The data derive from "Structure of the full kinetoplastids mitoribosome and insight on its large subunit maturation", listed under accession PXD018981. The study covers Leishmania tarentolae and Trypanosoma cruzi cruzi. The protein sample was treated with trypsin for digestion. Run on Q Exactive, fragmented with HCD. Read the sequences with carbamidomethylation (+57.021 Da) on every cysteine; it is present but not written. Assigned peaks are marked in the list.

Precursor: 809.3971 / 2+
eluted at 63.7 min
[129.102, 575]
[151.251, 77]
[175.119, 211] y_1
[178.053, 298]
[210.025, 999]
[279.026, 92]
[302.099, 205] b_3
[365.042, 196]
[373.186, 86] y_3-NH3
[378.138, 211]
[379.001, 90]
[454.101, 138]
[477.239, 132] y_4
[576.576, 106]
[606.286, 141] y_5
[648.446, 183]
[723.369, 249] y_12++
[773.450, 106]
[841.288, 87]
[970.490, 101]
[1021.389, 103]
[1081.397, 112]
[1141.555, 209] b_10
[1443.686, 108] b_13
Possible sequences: {"GDELRAQLEESQSR": 0.90}
PTMs: none; Chemical formula: C64H108N22O27; Calculated monoisotopic mass: 1616.7754 Da; Error: +2.6 ppm; Source protein: Uncharacterized protein (LtaPh_3618400, A0A640KW77); Organism: Leishmania tarentolae; Residues whose order the peaks leave open: G1-D2, L4-E9, S11-S13